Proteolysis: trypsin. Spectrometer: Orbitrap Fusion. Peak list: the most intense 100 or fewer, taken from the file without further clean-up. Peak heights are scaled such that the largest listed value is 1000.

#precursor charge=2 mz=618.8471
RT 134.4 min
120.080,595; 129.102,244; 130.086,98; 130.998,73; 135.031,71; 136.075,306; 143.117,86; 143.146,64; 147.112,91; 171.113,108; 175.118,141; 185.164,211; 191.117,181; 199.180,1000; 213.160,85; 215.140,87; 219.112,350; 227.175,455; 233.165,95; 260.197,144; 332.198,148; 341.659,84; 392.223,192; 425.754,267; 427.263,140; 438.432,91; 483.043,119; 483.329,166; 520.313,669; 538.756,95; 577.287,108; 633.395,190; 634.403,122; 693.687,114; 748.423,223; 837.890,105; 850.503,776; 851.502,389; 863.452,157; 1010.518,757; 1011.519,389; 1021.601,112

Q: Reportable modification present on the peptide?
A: No, none to report.

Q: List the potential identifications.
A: LLFDDIPYLK 0.99

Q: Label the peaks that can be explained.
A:
y1 147.112
y2 260.197
y4 520.313
y5 633.395
y6 748.423
y7 863.452
y8 1010.518
b2 227.175
y1-18 129.102
y1-17 130.086
a2 199.180
immonium F 120.080
immonium Y 136.075
y5 M+1 634.403
y8 M+1 1011.519

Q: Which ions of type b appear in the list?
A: b2.

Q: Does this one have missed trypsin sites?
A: There are none.

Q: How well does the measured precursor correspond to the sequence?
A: Computed m/z 618.8474, giving -0.4 ppm error.

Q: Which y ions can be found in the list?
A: y1, y2, y4, y5, y6, y7 and y8.